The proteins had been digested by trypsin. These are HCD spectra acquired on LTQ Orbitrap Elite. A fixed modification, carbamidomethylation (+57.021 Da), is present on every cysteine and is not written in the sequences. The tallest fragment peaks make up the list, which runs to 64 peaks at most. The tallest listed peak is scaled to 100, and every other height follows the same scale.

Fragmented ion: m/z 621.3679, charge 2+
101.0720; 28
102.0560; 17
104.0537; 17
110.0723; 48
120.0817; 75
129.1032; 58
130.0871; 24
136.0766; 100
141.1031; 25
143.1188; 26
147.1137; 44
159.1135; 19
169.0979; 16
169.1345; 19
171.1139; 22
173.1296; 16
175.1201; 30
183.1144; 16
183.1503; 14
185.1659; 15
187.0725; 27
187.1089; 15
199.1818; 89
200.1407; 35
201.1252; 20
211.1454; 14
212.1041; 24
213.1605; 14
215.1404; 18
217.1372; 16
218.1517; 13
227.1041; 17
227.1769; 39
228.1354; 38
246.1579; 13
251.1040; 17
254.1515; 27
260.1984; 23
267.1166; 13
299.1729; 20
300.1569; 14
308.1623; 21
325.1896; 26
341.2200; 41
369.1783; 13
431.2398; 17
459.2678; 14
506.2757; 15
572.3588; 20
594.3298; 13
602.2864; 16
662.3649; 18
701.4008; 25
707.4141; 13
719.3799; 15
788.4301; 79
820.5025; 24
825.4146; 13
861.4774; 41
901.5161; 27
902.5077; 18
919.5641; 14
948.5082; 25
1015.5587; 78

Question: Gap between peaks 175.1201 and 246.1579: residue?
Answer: The step is 71.0378; alanine (A) has residue mass 71.0371 and matches it.

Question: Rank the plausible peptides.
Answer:
1. IINLSELVNAR: 99%

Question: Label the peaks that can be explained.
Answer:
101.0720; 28 none
102.0560; 17 imm E
104.0537; 17 none
110.0723; 48 none
120.0817; 75 none
129.1032; 58 none
130.0871; 24 none
136.0766; 100 none
141.1031; 25 none
143.1188; 26 none
147.1137; 44 none
159.1135; 19 none
169.0979; 16 none
169.1345; 19 none
171.1139; 22 none
173.1296; 16 none
175.1201; 30 y(1)
183.1144; 16 none
183.1503; 14 none
185.1659; 15 none
187.0725; 27 none
187.1089; 15 none
199.1818; 89 a(2)
200.1407; 35 none
201.1252; 20 none
211.1454; 14 none
212.1041; 24 none
213.1605; 14 none
215.1404; 18 none
217.1372; 16 none
218.1517; 13 none
227.1041; 17 none
227.1769; 39 b(2)
228.1354; 38 none
246.1579; 13 y(2)
251.1040; 17 none
254.1515; 27 none
260.1984; 23 none
267.1166; 13 none
299.1729; 20 none
300.1569; 14 none
308.1623; 21 none
325.1896; 26 none
341.2200; 41 b(3)
369.1783; 13 none
431.2398; 17 none
459.2678; 14 y(4)
506.2757; 15 none
572.3588; 20 y(5)
594.3298; 13 none
602.2864; 16 none
662.3649; 18 none
701.4008; 25 y(6)
707.4141; 13 none
719.3799; 15 none
788.4301; 79 y(7)
820.5025; 24 none
825.4146; 13 none
861.4774; 41 none
901.5161; 27 y(8)
902.5077; 18 none
919.5641; 14 none
948.5082; 25 none
1015.5587; 78 y(9)

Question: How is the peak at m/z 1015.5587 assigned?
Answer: What appears at m/z 1015.5587 is y(9), namely the last 9 residues (NLSELVNAR), charge 1+.

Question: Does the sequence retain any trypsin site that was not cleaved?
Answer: No, none.

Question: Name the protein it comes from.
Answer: RBR-type E3 ubiquitin transferase (CAALFM_C114170WA, A0A1D8PFW5), residues 527 to 537.